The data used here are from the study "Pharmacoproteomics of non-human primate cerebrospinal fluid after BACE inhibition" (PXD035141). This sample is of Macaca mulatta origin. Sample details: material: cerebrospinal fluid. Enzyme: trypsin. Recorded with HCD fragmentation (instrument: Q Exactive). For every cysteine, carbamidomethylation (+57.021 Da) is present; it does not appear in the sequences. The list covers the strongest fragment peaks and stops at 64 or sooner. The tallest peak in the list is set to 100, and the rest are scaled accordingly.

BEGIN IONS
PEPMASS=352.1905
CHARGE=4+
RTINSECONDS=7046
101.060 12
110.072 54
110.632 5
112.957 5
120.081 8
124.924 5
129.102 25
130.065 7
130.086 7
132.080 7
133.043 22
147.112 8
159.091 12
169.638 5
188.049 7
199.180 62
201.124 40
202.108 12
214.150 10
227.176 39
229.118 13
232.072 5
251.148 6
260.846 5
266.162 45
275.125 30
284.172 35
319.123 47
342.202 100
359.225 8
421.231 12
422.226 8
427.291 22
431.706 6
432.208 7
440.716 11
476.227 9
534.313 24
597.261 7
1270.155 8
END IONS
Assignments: 342.202 b3, 199.180 a2, 110.072 imm(H), 266.162 y2-H2O, 201.124 internal LD-CO, 227.176 b2, 284.172 y2, 275.125 internal HH, 129.102 y1-H2O, 534.313 y4, 133.043 imm(C(cam)), 229.118 internal LD, 421.231 y3, 159.091 imm(W), 440.716 y6++, 147.112 y1, 130.086 y1-NH3, 597.261 internal CWLH, 251.148 internal LH
Candidates:
#1 LLDIACWLHHK: 0.99
Mods: only the fixed ones
Chemical formula: C65H100N18O15S
Calculated monoisotopic mass: 1404.7336 Da
Error: -0.5 ppm
Share of listed intensity explained: 73%
Neutral mass: 1404.733 Da